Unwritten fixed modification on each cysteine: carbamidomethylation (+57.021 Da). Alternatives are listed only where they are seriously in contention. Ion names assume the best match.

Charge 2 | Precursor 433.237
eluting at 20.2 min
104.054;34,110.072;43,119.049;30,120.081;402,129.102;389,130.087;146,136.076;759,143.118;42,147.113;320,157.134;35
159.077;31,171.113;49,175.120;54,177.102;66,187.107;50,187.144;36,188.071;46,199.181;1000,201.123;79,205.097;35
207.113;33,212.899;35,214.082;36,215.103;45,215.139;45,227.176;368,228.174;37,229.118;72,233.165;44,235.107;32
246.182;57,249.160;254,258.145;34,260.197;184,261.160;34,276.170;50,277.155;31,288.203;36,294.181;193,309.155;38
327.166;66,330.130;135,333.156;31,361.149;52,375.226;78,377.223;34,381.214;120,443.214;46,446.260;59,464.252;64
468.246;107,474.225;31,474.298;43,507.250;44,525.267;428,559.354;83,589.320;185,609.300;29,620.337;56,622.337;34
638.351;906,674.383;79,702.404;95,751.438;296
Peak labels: y1 147.113, y2 260.197, y3 375.226, y4 474.298, y5 589.320, y6 702.404, b2 277.155, y1-H2O 129.102, y1-NH3 130.087, a2 249.160, internal DVD 330.130, internal LDVD 443.214, Imm-Y 136.076
Candidate peptides:
#1 YLDVDLK: 99%
Calculated mass: 864.4593 Da; Explained intensity: 32%; Backbone bonds with an ion: 6 of 6; Order taken from the database: none

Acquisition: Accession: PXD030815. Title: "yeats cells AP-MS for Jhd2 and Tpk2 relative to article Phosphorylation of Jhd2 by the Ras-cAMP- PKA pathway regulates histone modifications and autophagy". Derived from Saccharomyces cerevisiae. Conditions of this sample: material: affinity-purified protein complexes from cell lysate; medium: YPD rich medium; time: grown to OD600 1.0; extract: anti-FLAG or IgG bead affinity purification, on-bead trypsin digest. The proteins underwent trypsin digestion. Note that the data were acquired on Q Exactive HF with HCD fragmentation.